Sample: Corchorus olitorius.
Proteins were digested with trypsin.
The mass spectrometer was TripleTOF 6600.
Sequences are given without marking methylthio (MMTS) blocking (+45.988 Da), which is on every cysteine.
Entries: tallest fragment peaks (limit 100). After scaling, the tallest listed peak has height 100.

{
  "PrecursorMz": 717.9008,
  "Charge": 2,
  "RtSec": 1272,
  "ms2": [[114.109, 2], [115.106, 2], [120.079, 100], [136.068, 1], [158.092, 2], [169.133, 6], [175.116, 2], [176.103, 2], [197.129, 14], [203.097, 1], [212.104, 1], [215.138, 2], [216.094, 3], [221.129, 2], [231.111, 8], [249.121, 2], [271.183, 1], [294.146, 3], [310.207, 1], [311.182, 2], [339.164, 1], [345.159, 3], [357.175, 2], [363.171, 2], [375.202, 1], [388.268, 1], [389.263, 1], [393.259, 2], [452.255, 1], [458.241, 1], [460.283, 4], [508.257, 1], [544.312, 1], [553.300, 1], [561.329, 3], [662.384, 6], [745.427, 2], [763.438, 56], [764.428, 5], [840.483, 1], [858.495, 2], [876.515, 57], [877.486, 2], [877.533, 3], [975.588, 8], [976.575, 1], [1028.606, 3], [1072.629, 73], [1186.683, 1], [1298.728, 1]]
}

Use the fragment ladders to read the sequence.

The 2+ precursor at m/z 717.9008 corresponds to a neutral mass of 1433.787 Da.

y series (read from the C-terminus; start 19.018, water plus a proton):
y1 175.116: +156.098 = R
y3 389.263: +214.147 = a gap, perhaps L/I + T
y4 460.283: +71.020 = A
y5 561.329: +101.046 = T
y6 662.384: +101.055 = T
y7 763.438: +101.054 = T
y8 876.515: +113.077 = L/I
y9 975.588: +99.073 = V
y10 1072.629: +97.041 = P
y11 1186.683: +114.054 = N
From the last y ion to the intact peptide (MH+): 248.11 = a gap, perhaps F + T

Series: b; read from: N-terminus; start: a proton (1.007):
b2 249.121: +248.114 = a gap, perhaps F + T
b3 363.171: +114.050 = N

Together the steps give [gap 248.114]NPVLTTTA[gap 214.147]R, with each open stretch written as its mass. L stands for leucine or isoleucine, which have the same mass.

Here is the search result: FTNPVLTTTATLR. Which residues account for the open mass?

The gap of 248.114 is FT, calculated 248.116.
The gap of 214.147 is TL, calculated 214.132.
The whole peptide comes to 1433.788 Da, against 1433.787 measured.

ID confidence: firm
Annotation: 120.079: immonium F, 158.092: y1-NH3, 169.133: PV-CO internal, 175.116: y1, 197.129: PV internal, 212.104: NP internal, 215.138: LT internal, 216.094: TN internal, 221.129: a2, 231.111: b2-H2O, 249.121: b2, 271.183: y2-NH3, 345.159: b3-H2O, 363.171: b3, 389.263: y3, 460.283: y4, 544.312: y5-NH3, 561.329: y5, 662.384: y6, 745.427: y7-H2O, 763.438: y7, 858.495: y8-H2O, 876.515: y8, 975.588: y9, 1072.629: y10, 1186.683: y11